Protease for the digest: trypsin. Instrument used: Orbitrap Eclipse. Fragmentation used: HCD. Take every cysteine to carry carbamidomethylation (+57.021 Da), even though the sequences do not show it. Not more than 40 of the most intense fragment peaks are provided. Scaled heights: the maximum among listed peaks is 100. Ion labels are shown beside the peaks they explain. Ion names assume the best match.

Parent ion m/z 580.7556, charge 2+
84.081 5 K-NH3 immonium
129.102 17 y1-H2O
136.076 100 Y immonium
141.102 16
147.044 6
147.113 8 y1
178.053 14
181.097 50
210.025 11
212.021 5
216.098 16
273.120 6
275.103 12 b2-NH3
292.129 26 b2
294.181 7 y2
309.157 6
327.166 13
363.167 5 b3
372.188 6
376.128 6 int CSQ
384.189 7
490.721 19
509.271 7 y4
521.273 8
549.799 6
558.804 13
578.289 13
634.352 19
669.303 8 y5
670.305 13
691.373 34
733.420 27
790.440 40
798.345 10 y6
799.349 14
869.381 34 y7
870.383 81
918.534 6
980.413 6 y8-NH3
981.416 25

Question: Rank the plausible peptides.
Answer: YQAECSQFK (99%)

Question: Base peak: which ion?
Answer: m/z 136.076 is identified as Y immonium, representing the immonium ion of tyrosine.

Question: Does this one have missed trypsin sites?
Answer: It has none.

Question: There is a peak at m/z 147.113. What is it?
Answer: Ion: y1. m/z: 147.113. Corresponds to the last residue (K), charge 1+.